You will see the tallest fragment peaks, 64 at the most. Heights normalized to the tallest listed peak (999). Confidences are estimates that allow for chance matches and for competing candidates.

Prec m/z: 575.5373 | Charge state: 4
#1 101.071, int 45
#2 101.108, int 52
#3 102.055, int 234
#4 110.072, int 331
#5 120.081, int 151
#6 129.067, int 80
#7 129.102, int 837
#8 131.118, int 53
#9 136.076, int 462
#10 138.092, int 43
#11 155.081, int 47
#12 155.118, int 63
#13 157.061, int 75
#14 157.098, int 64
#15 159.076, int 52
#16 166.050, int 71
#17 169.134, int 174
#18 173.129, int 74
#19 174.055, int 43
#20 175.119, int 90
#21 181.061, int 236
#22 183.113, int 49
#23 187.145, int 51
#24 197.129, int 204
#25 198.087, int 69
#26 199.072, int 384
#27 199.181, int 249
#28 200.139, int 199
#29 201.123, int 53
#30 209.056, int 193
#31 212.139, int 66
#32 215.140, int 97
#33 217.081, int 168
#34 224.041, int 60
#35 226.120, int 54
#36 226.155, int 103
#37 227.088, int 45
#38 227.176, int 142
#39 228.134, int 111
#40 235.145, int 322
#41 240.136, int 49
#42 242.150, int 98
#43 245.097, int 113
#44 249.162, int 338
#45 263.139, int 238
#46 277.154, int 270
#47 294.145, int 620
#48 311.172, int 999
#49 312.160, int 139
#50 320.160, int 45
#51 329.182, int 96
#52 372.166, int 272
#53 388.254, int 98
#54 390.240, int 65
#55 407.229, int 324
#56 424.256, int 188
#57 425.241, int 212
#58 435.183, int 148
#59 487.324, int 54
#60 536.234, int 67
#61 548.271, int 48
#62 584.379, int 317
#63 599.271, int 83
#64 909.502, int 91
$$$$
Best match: YAHLEQM(ox)DPKEEDIPVLQK
Assignment confidence: fairly confident
Modifications: oxidation on M7
Elemental formula: C101H159N25O34S
Precursor mass error: -0.0 ppm
Bonds covered: 5 of 18
Observed mass: 2298.120 Da
Residues the ladder does not order: Y1-H3, L4-I14, Q18-K19
Annotated peaks: 101.071 (imm. Q); 101.108 (imm. K); 102.055 (imm. E); 110.072 (imm. H); 129.102 (y1-H2O); 136.076 (imm. Y); 138.092 (y2 2+); 372.166 (b3); 388.254 (y3); 487.324 (y4); 584.379 (y5)

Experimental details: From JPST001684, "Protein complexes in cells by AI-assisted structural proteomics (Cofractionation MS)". Sample: Bacillus subtilis subsp. subtilis str. 168. Experimental condition: strain: 168. Proteins were proteolysed with trypsin. Spectra from Q Exactive.